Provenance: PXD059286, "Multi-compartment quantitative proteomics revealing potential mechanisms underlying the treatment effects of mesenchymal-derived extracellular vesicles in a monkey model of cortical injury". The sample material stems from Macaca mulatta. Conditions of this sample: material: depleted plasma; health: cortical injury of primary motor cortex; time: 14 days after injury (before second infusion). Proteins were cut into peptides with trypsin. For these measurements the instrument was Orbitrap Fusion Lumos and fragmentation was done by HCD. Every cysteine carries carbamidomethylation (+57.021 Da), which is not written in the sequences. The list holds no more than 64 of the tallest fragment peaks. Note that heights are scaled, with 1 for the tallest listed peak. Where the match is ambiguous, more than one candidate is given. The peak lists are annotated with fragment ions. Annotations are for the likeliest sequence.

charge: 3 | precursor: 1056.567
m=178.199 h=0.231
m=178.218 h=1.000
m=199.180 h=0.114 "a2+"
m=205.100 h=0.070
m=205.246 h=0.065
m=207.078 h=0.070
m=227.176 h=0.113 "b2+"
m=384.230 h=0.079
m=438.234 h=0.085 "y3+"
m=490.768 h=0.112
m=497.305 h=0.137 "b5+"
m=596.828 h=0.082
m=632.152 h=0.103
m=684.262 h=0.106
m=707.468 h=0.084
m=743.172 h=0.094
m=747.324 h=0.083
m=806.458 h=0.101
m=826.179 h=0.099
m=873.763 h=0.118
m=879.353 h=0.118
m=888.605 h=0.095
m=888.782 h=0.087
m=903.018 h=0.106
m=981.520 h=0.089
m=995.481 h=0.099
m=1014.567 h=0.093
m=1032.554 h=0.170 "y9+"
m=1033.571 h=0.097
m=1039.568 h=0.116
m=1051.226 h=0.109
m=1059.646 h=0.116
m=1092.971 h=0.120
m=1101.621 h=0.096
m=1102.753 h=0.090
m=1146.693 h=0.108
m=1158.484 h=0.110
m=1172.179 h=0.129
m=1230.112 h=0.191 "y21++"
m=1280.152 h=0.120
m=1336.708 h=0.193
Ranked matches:
1. LLGNVLVCVLAHHFGKEFTPQVQAAYQK: weak, 60%